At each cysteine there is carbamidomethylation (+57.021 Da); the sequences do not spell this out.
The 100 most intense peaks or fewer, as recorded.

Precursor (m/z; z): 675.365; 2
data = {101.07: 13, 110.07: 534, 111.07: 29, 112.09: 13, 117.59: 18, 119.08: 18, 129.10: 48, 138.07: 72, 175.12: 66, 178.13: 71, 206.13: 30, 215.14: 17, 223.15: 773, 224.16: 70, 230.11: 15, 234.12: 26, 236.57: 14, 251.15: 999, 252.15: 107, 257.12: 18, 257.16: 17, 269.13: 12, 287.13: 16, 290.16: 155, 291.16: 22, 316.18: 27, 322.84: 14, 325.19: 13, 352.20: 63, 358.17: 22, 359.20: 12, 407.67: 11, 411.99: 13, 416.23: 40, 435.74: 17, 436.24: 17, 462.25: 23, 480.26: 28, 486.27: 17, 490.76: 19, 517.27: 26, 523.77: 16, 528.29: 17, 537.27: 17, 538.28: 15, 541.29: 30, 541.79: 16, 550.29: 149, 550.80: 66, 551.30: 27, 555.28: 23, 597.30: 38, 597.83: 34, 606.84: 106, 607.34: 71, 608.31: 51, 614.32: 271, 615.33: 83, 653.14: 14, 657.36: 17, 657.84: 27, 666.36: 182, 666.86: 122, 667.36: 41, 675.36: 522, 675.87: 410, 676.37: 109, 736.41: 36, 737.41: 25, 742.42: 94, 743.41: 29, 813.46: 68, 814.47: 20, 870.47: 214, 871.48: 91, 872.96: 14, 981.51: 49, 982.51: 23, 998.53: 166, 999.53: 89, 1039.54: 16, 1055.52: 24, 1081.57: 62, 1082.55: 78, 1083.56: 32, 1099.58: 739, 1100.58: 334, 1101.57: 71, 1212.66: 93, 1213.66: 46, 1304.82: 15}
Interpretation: HLTQGAKPTGPSR (confident, 99%)
Monoisotopic mass: 1348.7211 Da | Neutral mass: 1348.715 Da | Order not shown by the fragments: P11-S12
Fragment annotation: 175.12 y1, 359.20 y3, 416.23 y4, 517.27 y5, 614.32 y6, 742.42 y7, 813.46 y8, 870.47 y9, 435.74 y9²⁺, 998.53 y10, 1099.58 y11, 550.29 y11²⁺, 1212.66 y12, 606.84 y12²⁺, 251.15 b2, 352.20 b3, 480.26 b4, 537.27 b5, 608.31 b6, 736.41 b7, 597.30 y6-NH3, 981.51 y10-NH3, 490.76 y10-H2O²⁺, 1081.57 y11-H2O, 1082.55 y11-NH3, 541.29 y11-H2O²⁺, 597.83 y12-H2O²⁺, 462.25 b4-H2O, 223.15 a2, 666.36 prec-H2O²⁺, 675.36 prec²⁺, 215.14 int(LT), 230.11 int(TQ), 257.12 int(QGA), 257.16 int(GAK), 287.13 int(TQG), 358.17 int(TQGA), 101.07 immonium Q, 110.07 immonium H, 112.09 immonium R-NH3, 111.07 immonium H+i, 224.16 a2+i, 252.15 b2+i, 436.24 y9²⁺+i, 541.79 y11-H2O²⁺+i, 550.80 y11²⁺+i, 551.30 y11²⁺+2i, 607.34 y12²⁺+i, 615.33 y6+i, 666.86 prec-H2O²⁺+i, 667.36 prec-H2O²⁺+2i, 675.87 prec²⁺+i, 676.37 prec²⁺+2i, 737.41 b7+i, 814.47 y8+i, 871.48 y9+i, 982.51 y10-NH3+i, 999.53 y10+i, 1083.56 y11-NH3+i, 1100.58 y11+i, 1213.66 y12+i

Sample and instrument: Source organism: Nitrospira moscoviensis. The sample was digested using trypsin. Which instrument? Q Exactive.